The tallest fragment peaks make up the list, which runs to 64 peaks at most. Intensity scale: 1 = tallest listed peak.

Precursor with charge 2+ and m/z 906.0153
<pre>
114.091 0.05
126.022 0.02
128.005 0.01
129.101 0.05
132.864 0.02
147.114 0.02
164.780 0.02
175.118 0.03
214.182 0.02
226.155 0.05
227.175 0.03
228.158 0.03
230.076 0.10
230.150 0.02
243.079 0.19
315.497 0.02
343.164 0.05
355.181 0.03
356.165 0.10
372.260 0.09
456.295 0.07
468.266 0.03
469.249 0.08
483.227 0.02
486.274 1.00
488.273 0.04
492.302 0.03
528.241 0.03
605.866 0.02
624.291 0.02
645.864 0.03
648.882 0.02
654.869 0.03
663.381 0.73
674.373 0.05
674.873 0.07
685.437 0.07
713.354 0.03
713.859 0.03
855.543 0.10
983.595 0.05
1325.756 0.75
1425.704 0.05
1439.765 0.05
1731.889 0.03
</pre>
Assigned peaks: no ion series assigned
Putative peptide: no reliable match
Measured neutral mass: 1810.016 Da

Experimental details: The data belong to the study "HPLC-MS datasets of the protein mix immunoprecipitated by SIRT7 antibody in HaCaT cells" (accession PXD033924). The sample analysed here came from Homo sapiens. Sample conditions: strain: HaCaT; material: keratinocyte cell lysate; medium: DMEM with 10% fetal bovine serum. Proteins were proteolysed with trypsin. Setup: Orbitrap Fusion, HCD.